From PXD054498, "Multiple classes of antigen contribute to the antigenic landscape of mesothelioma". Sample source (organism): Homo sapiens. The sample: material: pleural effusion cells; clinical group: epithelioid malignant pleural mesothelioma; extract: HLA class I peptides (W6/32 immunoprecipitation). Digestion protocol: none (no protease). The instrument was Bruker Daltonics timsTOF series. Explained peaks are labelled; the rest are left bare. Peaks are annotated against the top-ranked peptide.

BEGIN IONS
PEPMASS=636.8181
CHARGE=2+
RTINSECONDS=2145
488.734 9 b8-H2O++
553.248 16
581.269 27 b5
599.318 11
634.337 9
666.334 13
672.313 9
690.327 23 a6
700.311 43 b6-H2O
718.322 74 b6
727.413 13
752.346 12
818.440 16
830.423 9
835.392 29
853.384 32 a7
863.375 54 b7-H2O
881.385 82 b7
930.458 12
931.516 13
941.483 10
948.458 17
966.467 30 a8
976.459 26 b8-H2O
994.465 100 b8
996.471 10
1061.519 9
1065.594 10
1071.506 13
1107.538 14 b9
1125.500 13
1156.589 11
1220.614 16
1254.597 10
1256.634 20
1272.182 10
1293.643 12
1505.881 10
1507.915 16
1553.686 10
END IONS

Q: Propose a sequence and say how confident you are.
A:
  ETVNHHYLLF: secure, 99%

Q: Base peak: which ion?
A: m/z 994.465, ion b8, the first 8 residues (ETVNHHYL), charge 1+.

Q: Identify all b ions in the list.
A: b5, b6, b7, b8 and b9.

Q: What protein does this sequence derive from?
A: General transcription factor 3C polypeptide 2 (GTF3C2, Q8WUA4), residues 789 to 798.

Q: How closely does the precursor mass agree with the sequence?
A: Error -6.5 ppm vs. calculated m/z 636.8222.